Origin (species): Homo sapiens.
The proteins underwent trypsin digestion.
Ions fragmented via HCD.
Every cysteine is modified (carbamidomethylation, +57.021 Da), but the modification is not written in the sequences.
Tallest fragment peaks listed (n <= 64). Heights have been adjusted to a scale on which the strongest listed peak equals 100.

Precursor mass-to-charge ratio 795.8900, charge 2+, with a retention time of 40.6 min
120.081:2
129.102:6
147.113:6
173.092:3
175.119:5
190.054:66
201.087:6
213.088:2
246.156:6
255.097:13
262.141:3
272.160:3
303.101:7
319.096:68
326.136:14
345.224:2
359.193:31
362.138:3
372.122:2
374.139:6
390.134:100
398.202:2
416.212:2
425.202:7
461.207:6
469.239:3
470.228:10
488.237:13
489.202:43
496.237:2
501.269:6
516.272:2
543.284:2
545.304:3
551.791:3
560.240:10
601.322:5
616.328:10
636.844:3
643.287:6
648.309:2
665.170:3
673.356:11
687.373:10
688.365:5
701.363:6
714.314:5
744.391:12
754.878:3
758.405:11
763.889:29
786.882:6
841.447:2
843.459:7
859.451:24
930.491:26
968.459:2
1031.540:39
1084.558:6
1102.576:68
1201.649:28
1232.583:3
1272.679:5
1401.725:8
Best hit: [Acetyl]-M[Oxidation]EAVATATAAKEPDK [confident]
Modifications: acetylation on the N-terminus and oxidation on M1 | Calculated mass: 1589.7607 Da | Source protein: Coiled-coil domain-containing protein 97 (CCDC97, Q96F63) | Protein positions: 1-15 | Order not fixed by the main ion series: none
Matched peaks: {"129.102": "y1-H2O", "147.113": "y1", "173.092": "internal AT", "190.054": "b1", "201.087": "internal EA", "213.088": "internal PD", "255.097": "b2-CH4SO", "262.141": "y2", "272.160": "internal VAT", "319.096": "b2", "326.136": "b3-CH4SO", "359.193": "y3", "362.138": "a3", "372.122": "b3-H2O", "390.134": "b3", "425.202": "b4-CH4SO", "461.207": "a4", "470.228": "y4-H2O", "488.237": "y4", "489.202": "b4", "516.272": "y10++", "543.284": "y11-NH3++", "551.791": "y11++", "560.240": "b5", "601.322": "y12++", "616.328": "y5", "636.844": "y13++", "687.373": "y6", "701.363": "y14++", "714.314": "b7-H2O", "758.405": "y7", "763.889": "precursor-CH4SO++", "786.882": "precursor-H2O++", "841.447": "y8-H2O", "859.451": "y8", "930.491": "y9", "1031.540": "y10", "1084.558": "y11-H2O", "1102.576": "y11", "1201.649": "y12", "1232.583": "b12", "1272.679": "y13", "1401.725": "y14"}